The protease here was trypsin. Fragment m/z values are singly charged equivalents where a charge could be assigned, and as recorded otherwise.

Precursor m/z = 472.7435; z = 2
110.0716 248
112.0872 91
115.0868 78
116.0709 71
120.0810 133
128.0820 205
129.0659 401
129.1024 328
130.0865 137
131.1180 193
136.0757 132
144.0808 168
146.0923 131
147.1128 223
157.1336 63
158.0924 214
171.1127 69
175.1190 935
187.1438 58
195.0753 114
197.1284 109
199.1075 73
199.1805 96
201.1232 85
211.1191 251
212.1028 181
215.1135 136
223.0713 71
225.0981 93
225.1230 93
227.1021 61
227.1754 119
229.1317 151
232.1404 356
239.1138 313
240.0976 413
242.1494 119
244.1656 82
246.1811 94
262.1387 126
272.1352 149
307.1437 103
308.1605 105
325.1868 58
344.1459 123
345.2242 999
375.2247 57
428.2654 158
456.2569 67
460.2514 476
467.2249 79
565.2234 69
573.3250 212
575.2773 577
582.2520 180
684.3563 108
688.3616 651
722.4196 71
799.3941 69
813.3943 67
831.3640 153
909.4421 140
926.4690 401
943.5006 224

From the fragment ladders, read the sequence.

With m/z 472.7435 and charge 2+, the precursor has a neutral mass of 943.472 Da.

y-ion ladder, read starting at the C-terminus, from H2O plus a proton (19.018):
y1 175.1190: +156.1012 = R
y2 232.1404: +57.0214 = G
y3 345.2242: +113.0838 = L/I
y4 460.2514: +115.0272 = D
y5 575.2773: +115.0259 = D
y6 688.3616: +113.0843 = L/I
Subtracting the last y ion from MH+: 256.12 = possibly Q + Q

What the steps support is (256.12 Da)LDDLGR; they leave the rest open. Any L could be I.

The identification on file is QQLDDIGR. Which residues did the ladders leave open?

Gap 256.12 -> QQ (256.117)
Its calculated mass is 943.472 Da, and the precursor gives 943.472.

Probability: 99%
Assigned peaks: immonium R-NH3 112.0872, y1-NH3 158.0924, internal IG 171.1127, y1 175.1190, y2-NH3 215.1135, a2 229.1317, y2 232.1404, b2-H2O 239.1138, b2-NH3 240.0976, internal QL 242.1494, internal LDD 344.1459, y3 345.2242, y4 460.2514, b4-H2O 467.2249, y5 575.2773, b5-H2O 582.2520, y6 688.3616, y7-NH3 799.3941